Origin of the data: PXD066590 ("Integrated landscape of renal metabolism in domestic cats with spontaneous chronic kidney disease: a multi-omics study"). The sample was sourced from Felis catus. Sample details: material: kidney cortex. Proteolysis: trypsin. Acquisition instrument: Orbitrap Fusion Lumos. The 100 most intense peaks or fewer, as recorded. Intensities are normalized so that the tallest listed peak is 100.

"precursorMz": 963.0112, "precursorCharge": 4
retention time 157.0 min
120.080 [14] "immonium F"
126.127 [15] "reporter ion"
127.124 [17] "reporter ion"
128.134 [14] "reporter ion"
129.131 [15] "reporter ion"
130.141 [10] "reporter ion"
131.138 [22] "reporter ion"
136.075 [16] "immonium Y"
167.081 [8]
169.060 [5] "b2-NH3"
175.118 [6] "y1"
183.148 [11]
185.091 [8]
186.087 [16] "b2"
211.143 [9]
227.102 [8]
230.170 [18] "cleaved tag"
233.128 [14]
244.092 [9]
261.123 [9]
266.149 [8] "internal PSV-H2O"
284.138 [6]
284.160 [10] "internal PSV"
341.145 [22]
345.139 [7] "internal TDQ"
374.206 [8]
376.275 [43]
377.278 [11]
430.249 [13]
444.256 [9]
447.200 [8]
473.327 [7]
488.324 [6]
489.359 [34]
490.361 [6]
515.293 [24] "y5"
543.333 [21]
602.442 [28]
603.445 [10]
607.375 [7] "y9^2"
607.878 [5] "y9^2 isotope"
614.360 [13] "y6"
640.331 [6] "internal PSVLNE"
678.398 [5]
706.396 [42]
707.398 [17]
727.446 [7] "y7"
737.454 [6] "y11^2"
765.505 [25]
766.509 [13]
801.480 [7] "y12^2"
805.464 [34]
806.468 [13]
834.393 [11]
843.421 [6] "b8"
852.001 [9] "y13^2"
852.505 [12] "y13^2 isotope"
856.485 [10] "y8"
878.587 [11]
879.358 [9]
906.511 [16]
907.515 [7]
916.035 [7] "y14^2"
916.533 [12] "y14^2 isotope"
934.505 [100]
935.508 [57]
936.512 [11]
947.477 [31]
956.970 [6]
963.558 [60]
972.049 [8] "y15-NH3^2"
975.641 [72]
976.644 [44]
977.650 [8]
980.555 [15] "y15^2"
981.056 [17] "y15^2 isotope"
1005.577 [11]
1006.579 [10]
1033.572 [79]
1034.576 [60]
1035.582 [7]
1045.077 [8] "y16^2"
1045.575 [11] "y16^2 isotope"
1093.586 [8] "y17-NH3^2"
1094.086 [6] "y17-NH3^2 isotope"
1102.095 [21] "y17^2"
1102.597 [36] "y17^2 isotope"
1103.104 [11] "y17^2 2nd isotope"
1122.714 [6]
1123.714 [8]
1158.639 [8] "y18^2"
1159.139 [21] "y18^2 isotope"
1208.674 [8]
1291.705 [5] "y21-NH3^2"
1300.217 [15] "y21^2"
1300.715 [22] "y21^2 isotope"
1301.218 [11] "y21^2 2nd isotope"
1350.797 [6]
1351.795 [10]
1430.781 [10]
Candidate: GQLTTDQVFPYPSVLNEEQTQFLK(tmt)ELVGPVSR [99%]
Mods: a TMT 6/10/11-plex tag on K24
Chemical formula: C171[13C]4H275N42[15N]O54
Taxon: Felis catus
Neutral mass: 3848.016 Da